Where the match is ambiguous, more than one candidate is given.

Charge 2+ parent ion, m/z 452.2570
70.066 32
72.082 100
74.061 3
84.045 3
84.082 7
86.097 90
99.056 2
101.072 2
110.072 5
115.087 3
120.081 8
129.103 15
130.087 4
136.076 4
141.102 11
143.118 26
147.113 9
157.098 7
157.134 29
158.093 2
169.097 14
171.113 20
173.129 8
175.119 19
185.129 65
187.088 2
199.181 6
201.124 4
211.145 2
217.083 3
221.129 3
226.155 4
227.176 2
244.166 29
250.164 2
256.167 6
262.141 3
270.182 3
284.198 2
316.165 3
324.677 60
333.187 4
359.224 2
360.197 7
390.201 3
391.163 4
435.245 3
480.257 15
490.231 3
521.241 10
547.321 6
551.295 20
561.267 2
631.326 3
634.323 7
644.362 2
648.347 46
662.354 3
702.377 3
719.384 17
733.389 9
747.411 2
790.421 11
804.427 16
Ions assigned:
y1+: 175.12
y3+: 333.19
y4+: 480.26
y5+: 551.30
y6+: 648.35
y6++: 324.68
y7+: 719.38
y7++: 360.20
y8+: 790.42
b2+: 185.13
b3+: 256.17
y1-NH3+: 158.09
y3-NH3+: 316.17
y6-NH3+: 631.33
a2+: 157.13
internal AP-CO: 141.10
internal AP: 169.10
immonium P: 70.07
immonium L/I: 86.10
immonium F: 120.08
Match: LAAPAFSAR 0.99
Monoisotopic mass: 902.4974 Da
Mass error: +2.3 ppm
Cleavages seen: 7 of 8
Organism: Photorhabdus laumondii
Observed mass: 902.499 Da
Probably mixed in: VGLIMQDK (2+), giving y1+ 147.11, b2+ 157.10, y2+ 262.14, b3+ 270.18, y3+ 390.20, y4+ 521.24, y5+ 634.32, y6+ 747.41, y7+ 804.43

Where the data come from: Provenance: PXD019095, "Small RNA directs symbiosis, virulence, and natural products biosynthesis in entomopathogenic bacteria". The biological material was derived from Photorhabdus laumondii. Digestion enzyme: trypsin. The instrument in this experiment was Q Exactive.